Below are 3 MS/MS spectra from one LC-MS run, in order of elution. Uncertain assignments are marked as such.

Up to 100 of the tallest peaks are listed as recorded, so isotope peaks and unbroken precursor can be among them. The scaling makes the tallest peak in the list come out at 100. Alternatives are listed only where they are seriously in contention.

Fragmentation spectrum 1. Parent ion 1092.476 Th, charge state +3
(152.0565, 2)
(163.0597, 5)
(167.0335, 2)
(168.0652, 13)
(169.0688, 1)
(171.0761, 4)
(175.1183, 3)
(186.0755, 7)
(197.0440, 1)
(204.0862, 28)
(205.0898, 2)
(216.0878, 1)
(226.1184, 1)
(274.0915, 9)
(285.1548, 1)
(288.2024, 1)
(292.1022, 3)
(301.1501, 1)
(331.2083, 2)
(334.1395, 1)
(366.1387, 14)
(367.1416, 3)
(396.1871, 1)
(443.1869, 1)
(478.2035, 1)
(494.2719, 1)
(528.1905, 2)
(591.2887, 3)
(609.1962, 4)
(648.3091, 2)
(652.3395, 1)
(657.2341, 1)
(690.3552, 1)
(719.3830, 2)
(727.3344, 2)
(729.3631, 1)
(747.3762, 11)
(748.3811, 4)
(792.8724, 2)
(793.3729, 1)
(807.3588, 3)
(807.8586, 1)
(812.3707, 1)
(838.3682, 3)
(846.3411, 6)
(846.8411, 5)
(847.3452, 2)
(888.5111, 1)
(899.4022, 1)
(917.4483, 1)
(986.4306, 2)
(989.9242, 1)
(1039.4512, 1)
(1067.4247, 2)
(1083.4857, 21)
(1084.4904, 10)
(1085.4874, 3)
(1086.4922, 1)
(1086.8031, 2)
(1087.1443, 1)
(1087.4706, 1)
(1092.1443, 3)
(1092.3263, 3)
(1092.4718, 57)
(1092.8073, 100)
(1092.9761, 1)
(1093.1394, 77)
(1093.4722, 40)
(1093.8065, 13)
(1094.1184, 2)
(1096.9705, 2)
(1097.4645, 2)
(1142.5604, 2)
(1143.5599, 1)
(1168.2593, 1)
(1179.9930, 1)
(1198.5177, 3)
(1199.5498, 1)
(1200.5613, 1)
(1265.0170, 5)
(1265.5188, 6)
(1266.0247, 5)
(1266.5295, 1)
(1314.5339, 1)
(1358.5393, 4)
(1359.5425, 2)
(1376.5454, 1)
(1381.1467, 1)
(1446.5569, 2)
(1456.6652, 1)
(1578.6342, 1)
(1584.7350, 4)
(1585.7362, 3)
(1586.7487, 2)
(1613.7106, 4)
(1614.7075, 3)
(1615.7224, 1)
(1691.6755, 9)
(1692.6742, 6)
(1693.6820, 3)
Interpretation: GP(+15.99)P(+15.99)GHLGVP(+15.99)GPQGP(+15.99)SGQP(+15.99)GYC(+57.02)DPSSC(+57.02)SAYGVR - leaning
Ions assigned: 175.12 -> y1+, 331.21 -> y3+, 494.27 -> y4+, 652.34 -> y6+, 812.37 -> y7+, 899.40 -> y8+, 986.43 -> y9+, 1083.49 -> y10+, 1198.52 -> y11+, 1358.54 -> y12+, 1578.63 -> y14+, 1691.68 -> y15+, 846.34 -> y15++, 1067.42 -> y20++, 1179.99 -> y22++, 1265.02 -> y24++, 171.08 -> b2+, 478.20 -> b5+, 591.29 -> b6+, 648.31 -> b7+, 747.38 -> b8+, 917.45 -> b10+, 1142.56 -> b12+, 1456.67 -> b16+, 1584.74 -> b17+, 792.87 -> b17++, 1096.97 -> b22++, 729.36 -> b8-H2O+, 719.38 -> a8+, 1086.80 -> p-NH3+++, 1092.47 -> p+++, 226.12 -> internal-PQ, 334.14 -> internal-P(+15.99)GY, 396.19 -> internal-P(+15.99)GPQ, 609.20 -> internal-P(+15.99)GYC(+57.02)D, 748.38 -> b8+ M+1, 793.37 -> b17++ M+1, 846.84 -> y15++ M+1, 847.35 -> y15++ M+2, 1084.49 -> y10+ M+1, 1085.49 -> y10+ M+2, 1086.49 -> y10+ M+3, 1087.14 -> p-NH3+++ M+1, 1087.47 -> p-NH3+++ M+2, 1092.81 -> p+++ M+1, 1093.14 -> p+++ M+2, 1093.47 -> p+++ M+3, 1097.46 -> b22++ M+1, 1143.56 -> b12+ M+1, 1265.52 -> y24++ M+1, 1266.02 -> y24++ M+2, 1266.53 -> y24++ M+3, 1359.54 -> y12+ M+1, 1585.74 -> b17+ M+1, 1586.75 -> b17+ M+2, 1692.67 -> y15+ M+1, 1693.68 -> y15+ M+2

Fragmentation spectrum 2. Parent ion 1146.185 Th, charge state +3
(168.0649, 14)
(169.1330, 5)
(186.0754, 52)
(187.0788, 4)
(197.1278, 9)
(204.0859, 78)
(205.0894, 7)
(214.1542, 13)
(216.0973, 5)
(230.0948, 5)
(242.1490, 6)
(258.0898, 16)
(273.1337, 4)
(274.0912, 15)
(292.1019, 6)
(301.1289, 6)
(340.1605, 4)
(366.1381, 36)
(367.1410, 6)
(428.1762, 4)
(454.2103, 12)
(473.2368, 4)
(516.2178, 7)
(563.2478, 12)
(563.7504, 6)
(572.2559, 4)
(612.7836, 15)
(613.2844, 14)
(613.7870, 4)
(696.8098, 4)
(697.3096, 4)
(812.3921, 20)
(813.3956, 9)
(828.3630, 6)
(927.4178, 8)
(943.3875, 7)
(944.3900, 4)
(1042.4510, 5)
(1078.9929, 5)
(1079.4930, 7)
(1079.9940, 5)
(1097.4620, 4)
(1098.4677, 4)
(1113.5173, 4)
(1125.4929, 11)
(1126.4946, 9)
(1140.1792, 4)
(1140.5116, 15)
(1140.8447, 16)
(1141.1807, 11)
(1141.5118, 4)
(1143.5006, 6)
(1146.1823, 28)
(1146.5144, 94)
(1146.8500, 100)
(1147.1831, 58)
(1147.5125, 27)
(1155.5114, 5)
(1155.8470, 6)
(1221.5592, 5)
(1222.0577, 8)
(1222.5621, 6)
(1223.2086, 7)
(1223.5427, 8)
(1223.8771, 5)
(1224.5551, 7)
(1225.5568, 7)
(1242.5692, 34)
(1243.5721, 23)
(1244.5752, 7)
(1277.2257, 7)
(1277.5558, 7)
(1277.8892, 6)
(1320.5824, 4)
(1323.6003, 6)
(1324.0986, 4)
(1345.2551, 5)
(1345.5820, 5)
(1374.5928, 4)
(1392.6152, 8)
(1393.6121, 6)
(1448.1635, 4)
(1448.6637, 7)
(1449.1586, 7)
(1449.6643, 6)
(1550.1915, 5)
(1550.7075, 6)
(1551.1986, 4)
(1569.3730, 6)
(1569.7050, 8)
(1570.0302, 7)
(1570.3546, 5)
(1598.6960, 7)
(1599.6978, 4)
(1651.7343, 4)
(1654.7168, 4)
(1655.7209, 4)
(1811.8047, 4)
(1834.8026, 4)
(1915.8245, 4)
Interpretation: QLSQATAAATNHTTDN(+0.98)GVGPEEESVDPNQYYK - leaning; QLSQATAAATN(+0.98)HTTDNGVGPEEESVDPNQYYK - doubtful
These differ only in where the modification sits.
Ions assigned for the leading candidate: 473.24 -> y3+, 812.39 -> y6+, 927.42 -> y7+, 1113.52 -> y9+, 1242.57 -> y10+, 1654.72 -> y14+, 242.15 -> b2+, 612.78 -> y10-H2O++, 214.15 -> a2+, 1140.18 -> p-H2O+++, 1140.51 -> p-NH3+++, 1146.18 -> p+++, 340.16 -> internal-HTT, 613.28 -> y10-H2O++ M+1, 613.79 -> y10-H2O++ M+2, 813.40 -> y6+ M+1, 1140.84 -> p-NH3+++ M+1, 1141.18 -> p-NH3+++ M+2, 1141.51 -> p-NH3+++ M+3, 1146.51 -> p+++ M+1, 1146.85 -> p+++ M+2, 1147.18 -> p+++ M+3, 1243.57 -> y10+ M+1, 1244.58 -> y10+ M+2, 1655.72 -> y14+ M+1

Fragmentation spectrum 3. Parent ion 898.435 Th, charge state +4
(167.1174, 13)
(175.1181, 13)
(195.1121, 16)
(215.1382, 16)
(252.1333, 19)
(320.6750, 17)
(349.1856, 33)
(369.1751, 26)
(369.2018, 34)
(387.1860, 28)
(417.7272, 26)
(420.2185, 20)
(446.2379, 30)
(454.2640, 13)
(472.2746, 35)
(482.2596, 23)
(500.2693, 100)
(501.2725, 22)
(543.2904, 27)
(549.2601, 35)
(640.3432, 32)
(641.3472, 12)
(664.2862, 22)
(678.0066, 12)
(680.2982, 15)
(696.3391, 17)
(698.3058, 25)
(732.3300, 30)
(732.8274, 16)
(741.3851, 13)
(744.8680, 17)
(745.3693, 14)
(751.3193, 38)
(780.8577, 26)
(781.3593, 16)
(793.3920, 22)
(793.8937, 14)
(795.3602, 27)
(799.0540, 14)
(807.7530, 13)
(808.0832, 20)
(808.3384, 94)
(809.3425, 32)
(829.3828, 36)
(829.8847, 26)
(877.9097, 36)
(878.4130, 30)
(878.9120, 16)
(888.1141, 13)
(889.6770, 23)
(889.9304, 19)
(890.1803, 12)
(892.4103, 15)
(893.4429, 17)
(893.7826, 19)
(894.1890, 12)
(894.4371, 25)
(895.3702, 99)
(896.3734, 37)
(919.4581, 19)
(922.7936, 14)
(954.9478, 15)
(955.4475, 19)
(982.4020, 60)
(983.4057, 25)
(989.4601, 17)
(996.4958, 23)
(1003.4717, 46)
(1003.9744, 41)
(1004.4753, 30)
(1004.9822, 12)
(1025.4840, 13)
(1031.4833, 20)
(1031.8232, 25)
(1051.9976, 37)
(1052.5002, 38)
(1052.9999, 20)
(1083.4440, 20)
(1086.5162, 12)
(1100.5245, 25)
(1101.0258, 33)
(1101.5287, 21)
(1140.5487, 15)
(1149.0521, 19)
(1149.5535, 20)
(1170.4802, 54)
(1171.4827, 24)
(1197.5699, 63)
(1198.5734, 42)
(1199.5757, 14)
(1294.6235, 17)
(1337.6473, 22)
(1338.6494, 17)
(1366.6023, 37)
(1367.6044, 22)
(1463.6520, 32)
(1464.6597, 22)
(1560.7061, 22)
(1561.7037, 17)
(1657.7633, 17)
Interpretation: not identified

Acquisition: The proteins underwent trypsin digestion. Ions fragmented via HCD.